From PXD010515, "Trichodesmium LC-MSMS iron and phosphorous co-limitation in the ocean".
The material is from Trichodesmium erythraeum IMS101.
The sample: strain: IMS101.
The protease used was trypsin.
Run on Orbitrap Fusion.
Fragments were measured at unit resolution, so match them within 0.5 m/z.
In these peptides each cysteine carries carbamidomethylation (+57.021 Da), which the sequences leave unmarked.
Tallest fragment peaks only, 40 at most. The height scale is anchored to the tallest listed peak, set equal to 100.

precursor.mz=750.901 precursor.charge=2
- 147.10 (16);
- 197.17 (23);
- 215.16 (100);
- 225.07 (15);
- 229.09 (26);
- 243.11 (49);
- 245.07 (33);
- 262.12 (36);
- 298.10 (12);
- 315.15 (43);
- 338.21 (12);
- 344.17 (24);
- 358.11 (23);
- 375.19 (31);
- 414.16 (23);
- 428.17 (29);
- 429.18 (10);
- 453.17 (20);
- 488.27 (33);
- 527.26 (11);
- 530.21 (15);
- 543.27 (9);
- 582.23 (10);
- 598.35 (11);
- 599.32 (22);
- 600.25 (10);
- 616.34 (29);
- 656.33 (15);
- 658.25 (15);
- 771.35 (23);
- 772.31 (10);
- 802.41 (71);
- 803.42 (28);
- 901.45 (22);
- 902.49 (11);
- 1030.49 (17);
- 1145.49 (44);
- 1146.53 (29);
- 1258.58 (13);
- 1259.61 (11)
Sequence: ELIDEVWQIIDK
Reliability: very strong
Formula: C69H109N15O22; Matched intensity: 71%; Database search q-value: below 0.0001; Protein: Carboxyl-terminal-processing protease (Tery_4518, Q10W72); Position in protein: 42-53; Protein's organism: Trichodesmium erythraeum; Measured neutral mass: 1499.787 Da; Residues whose order the peaks leave open: E1-L2
Ion assignments:
- 147.10 (16) = y1;
- 197.17 (23) = ?;
- 215.16 (100) = a2;
- 225.07 (15) = b2-H2O;
- 229.09 (26) = ?;
- 243.11 (49) = b2;
- 245.07 (33) = y2-NH3;
- 262.12 (36) = y2;
- 298.10 (12) = ?;
- 315.15 (43) = ?;
- 338.21 (12) = b3-H2O;
- 344.17 (24) = ?;
- 358.11 (23) = y3-NH3;
- 375.19 (31) = y3;
- 414.16 (23) = ?;
- 428.17 (29) = ?;
- 429.18 (10) = ?;
- 453.17 (20) = b4-H2O;
- 488.27 (33) = y4;
- 527.26 (11) = ?;
- 530.21 (15) = ?;
- 543.27 (9) = ?;
- 582.23 (10) = b5-H2O;
- 598.35 (11) = y5-H2O;
- 599.32 (22) = y5-NH3;
- 600.25 (10) = b5;
- 616.34 (29) = y5;
- 656.33 (15) = ?;
- 658.25 (15) = ?;
- 771.35 (23) = ?;
- 772.31 (10) = ?;
- 802.41 (71) = y6;
- 803.42 (28) = y6 iso1;
- 901.45 (22) = y7;
- 902.49 (11) = y7 iso1;
- 1030.49 (17) = y8;
- 1145.49 (44) = y9;
- 1146.53 (29) = y9 iso1;
- 1258.58 (13) = y10;
- 1259.61 (11) = y10 iso1